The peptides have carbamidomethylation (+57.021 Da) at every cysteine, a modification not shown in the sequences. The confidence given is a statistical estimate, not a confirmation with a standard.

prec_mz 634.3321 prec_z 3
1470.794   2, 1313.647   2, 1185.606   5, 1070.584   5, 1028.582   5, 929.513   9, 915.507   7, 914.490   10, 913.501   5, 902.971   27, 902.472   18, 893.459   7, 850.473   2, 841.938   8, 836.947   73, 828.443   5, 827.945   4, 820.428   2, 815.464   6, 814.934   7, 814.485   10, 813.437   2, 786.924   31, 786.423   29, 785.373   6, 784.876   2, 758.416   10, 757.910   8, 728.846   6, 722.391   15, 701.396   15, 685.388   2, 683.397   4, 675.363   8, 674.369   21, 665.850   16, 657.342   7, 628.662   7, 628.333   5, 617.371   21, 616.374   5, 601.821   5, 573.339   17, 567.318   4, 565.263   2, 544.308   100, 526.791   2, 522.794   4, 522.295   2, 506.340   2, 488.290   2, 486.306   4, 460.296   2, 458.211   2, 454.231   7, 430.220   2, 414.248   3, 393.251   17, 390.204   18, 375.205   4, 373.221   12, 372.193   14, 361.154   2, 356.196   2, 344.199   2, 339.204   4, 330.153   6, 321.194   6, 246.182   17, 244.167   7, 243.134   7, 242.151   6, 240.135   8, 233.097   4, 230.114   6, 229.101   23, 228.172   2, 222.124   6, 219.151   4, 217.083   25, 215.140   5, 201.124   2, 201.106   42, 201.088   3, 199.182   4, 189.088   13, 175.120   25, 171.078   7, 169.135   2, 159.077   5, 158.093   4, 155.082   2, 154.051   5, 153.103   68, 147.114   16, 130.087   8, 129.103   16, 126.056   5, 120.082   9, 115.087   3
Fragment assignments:
y10²⁺ 544.31
y16²⁺ 836.95
a2 201.11
y15²⁺ M+1 786.92
y15²⁺ 786.42
y17²⁺ M+1 902.97
y1 175.12
b2 229.10
y6 674.37
y17²⁺ 902.47
y12²⁺ 665.85
y13²⁺ 722.39
y14²⁺ M+1 758.42
y8-NH3 914.49
y14²⁺ 757.91
y17-H2O²⁺ 893.46
prec-NH3³⁺ 628.66
y6-NH3 657.34
internal-TGA 230.11
b3 330.15
internal-IQ 242.15
y16-NH3²⁺ 828.44
y11-NH3 1185.61
y10-NH3 1070.58
prec-H2O³⁺ 628.33
y11²⁺ 601.82
y8-H2O 913.50
internal-TG 159.08
internal-MT 233.10
y16-H2O²⁺ 827.95
y1-NH3 158.09
internal-GVTR 414.25
b5 458.21
y7-NH3 813.44
internal-VT 201.12
internal-MTGA 361.15
Match: PMTGAIQDGVTRPMTAVR
Probability: 0.99
PTMs: none | Elemental formula: C79H137N25O25S2 | Mass error: +4.5 ppm | Matched intensity: 52% | Source protein: Intraflagellar transport protein 88 homolog (IFT88, Q13099) | Protein positions: 82-99 | Taxon: Homo sapiens

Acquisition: In terms of species, the sample is from Homo sapiens. Protease for the digest: trypsin. Fragmentation: HCD.